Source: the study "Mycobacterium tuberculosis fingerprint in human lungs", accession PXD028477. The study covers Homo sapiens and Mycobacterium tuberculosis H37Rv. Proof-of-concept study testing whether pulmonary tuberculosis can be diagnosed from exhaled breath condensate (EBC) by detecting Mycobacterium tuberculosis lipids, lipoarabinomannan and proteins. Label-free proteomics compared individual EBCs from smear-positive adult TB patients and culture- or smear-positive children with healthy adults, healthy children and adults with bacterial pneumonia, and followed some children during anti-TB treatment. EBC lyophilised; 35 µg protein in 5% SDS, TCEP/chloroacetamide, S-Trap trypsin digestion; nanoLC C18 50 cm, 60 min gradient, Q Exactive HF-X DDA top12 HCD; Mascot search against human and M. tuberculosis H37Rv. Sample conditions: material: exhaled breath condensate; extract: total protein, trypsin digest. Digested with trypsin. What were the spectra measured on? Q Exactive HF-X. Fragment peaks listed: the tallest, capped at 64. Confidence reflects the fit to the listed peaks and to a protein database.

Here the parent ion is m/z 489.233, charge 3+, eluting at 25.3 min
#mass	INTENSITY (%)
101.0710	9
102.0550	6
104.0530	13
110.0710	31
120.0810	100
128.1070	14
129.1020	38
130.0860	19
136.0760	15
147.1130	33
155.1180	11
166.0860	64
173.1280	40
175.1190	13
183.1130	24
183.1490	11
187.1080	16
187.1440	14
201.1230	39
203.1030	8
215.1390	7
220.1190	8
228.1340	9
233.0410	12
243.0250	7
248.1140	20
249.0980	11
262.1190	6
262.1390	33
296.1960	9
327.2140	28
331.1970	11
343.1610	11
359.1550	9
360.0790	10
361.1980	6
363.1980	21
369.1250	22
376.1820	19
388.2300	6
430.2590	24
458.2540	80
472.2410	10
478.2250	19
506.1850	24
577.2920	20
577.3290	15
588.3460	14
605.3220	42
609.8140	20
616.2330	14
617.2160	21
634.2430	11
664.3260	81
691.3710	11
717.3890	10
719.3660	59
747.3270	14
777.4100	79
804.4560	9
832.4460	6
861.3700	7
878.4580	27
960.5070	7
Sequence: RLGMFNIQHC[+119.0041]K
Confidence: very likely, 90%
Also possible: -
Monoisotopic mass: 1464.6788 Da
Explained intensity: 46%
Protein: Alpha-1-antitrypsin (SERPINA1, P01009)
Residues: 247-257
Species: Homo sapiens
Observed mass: 1464.677 Da
Order not shown by the fragments: R1-G3
Annotation: Q immonium 101.0710 | M immonium 104.0530 | H immonium 110.0710 | F immonium 120.0810 | y1-H2O 129.1020 | y1-NH3 130.0860 | y1 147.1130 | b3 327.2140 | y2 369.1250 | a4 430.2590 | b4 458.2540 | b8-NH3(2+) 472.2410 | y3 506.1850 | a5 577.3290 | b5 605.3220 | y4-H2O 616.2330 | y4-NH3 617.2160 | y4 634.2430 | a6 691.3710 | b6 719.3660 | y5 747.3270 | a7 804.4560 | b7 832.4460 | y6 861.3700 | b8 960.5070